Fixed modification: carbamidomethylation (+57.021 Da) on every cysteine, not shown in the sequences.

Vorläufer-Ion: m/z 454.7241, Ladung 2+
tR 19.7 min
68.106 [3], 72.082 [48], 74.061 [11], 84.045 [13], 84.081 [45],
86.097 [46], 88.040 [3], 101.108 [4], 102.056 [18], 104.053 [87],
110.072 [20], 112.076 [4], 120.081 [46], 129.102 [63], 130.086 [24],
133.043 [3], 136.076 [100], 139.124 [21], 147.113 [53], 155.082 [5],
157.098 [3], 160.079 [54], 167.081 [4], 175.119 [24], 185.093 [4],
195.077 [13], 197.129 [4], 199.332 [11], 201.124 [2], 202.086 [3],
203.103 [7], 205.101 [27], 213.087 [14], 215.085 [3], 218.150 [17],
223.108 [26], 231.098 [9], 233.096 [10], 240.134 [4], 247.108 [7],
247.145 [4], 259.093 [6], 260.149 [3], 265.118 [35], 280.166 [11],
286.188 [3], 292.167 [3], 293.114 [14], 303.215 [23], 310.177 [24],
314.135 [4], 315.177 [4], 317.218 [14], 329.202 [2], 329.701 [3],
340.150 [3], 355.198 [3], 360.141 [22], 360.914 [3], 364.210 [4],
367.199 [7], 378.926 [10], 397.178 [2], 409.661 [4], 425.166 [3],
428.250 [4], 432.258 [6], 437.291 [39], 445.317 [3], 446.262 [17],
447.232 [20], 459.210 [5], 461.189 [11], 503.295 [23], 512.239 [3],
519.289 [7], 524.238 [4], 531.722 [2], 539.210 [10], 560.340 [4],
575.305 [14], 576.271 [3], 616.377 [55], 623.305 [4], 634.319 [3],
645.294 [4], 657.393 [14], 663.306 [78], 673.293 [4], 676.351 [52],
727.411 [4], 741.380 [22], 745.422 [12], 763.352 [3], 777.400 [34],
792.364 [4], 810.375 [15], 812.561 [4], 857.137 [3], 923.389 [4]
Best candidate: MTTEEVAK
Posterior probability: 0.99
Elemental formula: C37H65N9O15S; Calculated monoisotopic mass: 907.4321 Da; Error: +1.7 ppm; Share of listed intensity explained: 38%; Backbone bonds with an ion: 7 of 7; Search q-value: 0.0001; Protein: DNA-binding protein (FUT82_12330, A0A0B7GR09); Position in protein: 1-8; Residues the ladder does not order: none
Fragment ions: immonium M (104.053), y1-H2O+ (129.102), y1+ (147.113), y6+ (676.351), immonium V (72.082), immonium K-NH3 (84.081), y7+ (777.400), a2+ (205.101), y1-NH3+ (130.086), int(TEE) (360.141), immonium E (102.056), y2+ (218.150), y4+ (446.262), y5+ (575.305), y3+ (317.218), immonium E-H2O (84.045), immonium T (74.061), int(TTEE) (461.189), b2+ (233.096), int(TEEV) (459.210), b6-H2O+ (673.293), immonium K (101.108), y4-H2O+ (428.250), b2-H2O+ (215.085), y2-NH3+ (201.124)

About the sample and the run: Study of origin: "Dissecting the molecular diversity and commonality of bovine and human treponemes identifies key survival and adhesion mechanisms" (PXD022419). Sample details: organism: Treponema phagedenis; material: cell pellet. Proteolytic enzyme: trypsin. These spectra were measured on Q Exactive.